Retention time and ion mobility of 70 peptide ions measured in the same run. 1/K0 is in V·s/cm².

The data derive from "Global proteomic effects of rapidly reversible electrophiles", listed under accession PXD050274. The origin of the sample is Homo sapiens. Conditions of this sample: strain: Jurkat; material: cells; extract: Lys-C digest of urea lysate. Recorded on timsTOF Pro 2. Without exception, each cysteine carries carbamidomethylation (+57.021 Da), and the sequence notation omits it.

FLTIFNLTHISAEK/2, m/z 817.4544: 42.9 min, 1/K0 1.082
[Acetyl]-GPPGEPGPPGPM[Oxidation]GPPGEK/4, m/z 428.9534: 25.9 min, 1/K0 0.722
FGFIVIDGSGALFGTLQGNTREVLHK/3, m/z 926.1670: 45.9 min, 1/K0 1.094
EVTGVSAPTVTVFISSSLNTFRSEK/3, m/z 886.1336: 46.9 min, 1/K0 1.110
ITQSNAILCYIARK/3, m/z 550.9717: 34.2 min, 1/K0 0.810
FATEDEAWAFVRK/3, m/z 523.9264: 34.2 min, 1/K0 0.792
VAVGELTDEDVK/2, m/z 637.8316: 27.5 min, 1/K0 0.915
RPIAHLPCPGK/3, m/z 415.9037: 19.7 min, 1/K0 0.757
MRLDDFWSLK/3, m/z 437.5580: 40.1 min, 1/K0 0.714
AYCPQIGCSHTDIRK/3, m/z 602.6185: 20.5 min, 1/K0 0.824
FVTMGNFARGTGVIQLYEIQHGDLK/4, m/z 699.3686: 40.0 min, 1/K0 0.951
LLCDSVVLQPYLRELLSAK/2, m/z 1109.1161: 48.2 min, 1/K0 1.262
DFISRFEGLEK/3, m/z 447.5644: 37.0 min, 1/K0 0.725
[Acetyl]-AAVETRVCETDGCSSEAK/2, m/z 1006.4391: 24.6 min, 1/K0 1.118
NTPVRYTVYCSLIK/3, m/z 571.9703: 31.8 min, 1/K0 0.796
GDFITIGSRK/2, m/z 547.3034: 25.9 min, 1/K0 0.875
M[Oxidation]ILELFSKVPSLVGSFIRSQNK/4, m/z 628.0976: 50.1 min, 1/K0 0.922
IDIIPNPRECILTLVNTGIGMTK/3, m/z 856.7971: 40.3 min, 1/K0 0.981
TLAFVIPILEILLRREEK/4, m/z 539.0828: 55.4 min, 1/K0 0.781
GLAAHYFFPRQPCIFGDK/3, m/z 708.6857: 35.8 min, 1/K0 0.913
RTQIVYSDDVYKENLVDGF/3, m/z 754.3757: 36.4 min, 1/K0 0.898
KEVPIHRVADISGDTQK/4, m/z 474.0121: 19.8 min, 1/K0 0.807
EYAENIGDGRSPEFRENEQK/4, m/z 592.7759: 22.7 min, 1/K0 0.847
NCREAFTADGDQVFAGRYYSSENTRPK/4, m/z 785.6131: 27.6 min, 1/K0 0.975
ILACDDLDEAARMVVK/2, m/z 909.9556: 36.9 min, 1/K0 1.106
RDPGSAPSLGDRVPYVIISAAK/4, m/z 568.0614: 35.0 min, 1/K0 0.832
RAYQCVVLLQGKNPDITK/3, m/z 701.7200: 27.7 min, 1/K0 0.939
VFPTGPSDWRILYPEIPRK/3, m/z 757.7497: 39.4 min, 1/K0 0.988
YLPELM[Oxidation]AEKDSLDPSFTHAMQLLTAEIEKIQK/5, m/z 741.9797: 51.3 min, 1/K0 0.993
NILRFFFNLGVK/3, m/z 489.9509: 47.3 min, 1/K0 0.733
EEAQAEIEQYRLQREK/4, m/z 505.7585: 24.1 min, 1/K0 0.773
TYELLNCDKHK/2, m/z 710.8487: 20.9 min, 1/K0 0.973
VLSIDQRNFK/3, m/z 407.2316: 25.5 min, 1/K0 0.725
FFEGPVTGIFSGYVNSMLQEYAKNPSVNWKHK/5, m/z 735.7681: 49.4 min, 1/K0 0.916
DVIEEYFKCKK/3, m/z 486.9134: 29.6 min, 1/K0 0.714
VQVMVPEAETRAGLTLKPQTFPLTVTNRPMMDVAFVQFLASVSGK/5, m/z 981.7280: 51.0 min, 1/K0 1.157
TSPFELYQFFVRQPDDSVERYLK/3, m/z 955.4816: 47.2 min, 1/K0 1.076
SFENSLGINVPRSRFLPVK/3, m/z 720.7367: 35.3 min, 1/K0 0.935
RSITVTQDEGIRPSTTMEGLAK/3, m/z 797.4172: 27.9 min, 1/K0 0.955
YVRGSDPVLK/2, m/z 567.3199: 19.3 min, 1/K0 0.863
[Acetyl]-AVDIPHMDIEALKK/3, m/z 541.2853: 36.5 min, 1/K0 0.767
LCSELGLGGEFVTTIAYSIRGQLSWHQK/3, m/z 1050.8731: 51.6 min, 1/K0 1.180
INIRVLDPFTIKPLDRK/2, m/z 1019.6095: 37.2 min, 1/K0 1.182
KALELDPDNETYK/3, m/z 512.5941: 24.9 min, 1/K0 0.775
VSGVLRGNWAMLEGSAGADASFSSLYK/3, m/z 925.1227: 41.7 min, 1/K0 1.137
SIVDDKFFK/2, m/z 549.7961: 30.3 min, 1/K0 0.888
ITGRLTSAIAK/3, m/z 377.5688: 21.8 min, 1/K0 0.734
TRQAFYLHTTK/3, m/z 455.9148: 20.1 min, 1/K0 0.758
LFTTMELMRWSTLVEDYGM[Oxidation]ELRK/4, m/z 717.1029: 50.0 min, 1/K0 0.905
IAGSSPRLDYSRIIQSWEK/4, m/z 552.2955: 36.9 min, 1/K0 0.836
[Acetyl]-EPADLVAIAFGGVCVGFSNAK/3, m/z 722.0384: 31.3 min, 1/K0 0.944
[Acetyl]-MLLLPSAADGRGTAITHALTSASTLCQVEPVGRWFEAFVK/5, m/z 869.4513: 55.2 min, 1/K0 1.027
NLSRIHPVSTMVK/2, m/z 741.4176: 22.6 min, 1/K0 1.007
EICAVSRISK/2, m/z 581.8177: 20.5 min, 1/K0 0.892
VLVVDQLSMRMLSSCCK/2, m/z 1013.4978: 39.0 min, 1/K0 1.215
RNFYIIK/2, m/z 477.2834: 26.2 min, 1/K0 0.837
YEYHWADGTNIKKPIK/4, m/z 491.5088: 24.9 min, 1/K0 0.778
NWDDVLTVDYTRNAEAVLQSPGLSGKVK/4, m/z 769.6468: 42.5 min, 1/K0 1.004
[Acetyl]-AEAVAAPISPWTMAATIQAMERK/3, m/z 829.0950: 52.8 min, 1/K0 1.051
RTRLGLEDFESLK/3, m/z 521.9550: 31.1 min, 1/K0 0.822
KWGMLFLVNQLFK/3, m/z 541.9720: 50.3 min, 1/K0 0.814
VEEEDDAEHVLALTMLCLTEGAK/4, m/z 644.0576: 50.4 min, 1/K0 0.878
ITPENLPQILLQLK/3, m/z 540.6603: 49.0 min, 1/K0 0.796
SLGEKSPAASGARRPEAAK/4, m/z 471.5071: 14.1 min, 1/K0 0.766
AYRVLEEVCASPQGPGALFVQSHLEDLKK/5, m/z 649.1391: 37.7 min, 1/K0 0.892
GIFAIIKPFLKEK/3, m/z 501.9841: 41.2 min, 1/K0 0.759
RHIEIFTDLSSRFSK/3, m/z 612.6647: 31.5 min, 1/K0 0.884
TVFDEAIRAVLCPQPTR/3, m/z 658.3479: 45.4 min, 1/K0 0.859
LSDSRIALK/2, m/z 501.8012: 21.1 min, 1/K0 0.837
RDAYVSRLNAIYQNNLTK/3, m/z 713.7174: 30.0 min, 1/K0 0.920